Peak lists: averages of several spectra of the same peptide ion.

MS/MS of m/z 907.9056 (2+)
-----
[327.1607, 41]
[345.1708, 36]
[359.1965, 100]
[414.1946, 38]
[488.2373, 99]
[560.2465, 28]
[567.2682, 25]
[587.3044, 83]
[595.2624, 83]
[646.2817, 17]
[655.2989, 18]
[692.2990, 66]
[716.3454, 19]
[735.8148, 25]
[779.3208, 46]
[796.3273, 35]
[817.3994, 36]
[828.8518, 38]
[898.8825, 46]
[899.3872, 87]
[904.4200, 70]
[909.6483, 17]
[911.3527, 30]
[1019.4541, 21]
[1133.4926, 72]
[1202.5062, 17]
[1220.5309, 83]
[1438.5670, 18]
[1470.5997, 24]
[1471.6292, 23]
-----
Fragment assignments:
* 327.1607 = b4-18
* 345.1708 = b4
* 359.1965 = y3
* 414.1946 = b5-18
* 488.2373 = y4
* 567.2682 = a6
* 587.3044 = y5
* 595.2624 = b6
* 692.2990 = y12^2
* 716.3454 = y6
* 735.8148 = y13^2
* 779.3208 = y14^2
* 796.3273 = b8
* 817.3994 = y7
* 828.8518 = y15^2
* 898.8825 = prec-18^2
* 899.3872 = prec-17^2
* 904.4200 = y8
* 911.3527 = b9
* 1019.4541 = y9
* 1133.4926 = y10
* 1202.5062 = y11-18
* 1220.5309 = y11
* 1438.5670 = b14-18
* 1470.5997 = y13
First choice: ASVSSYSNDSTEVESPR
Estimated confidence: high
Lower-ranked matches: none in contention
Molecular formula: C73H115N21O33; Order taken from the database: A1-S2, S15-R17

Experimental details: The sample was obtained from Zea mays. Ion dissociation was performed by CID.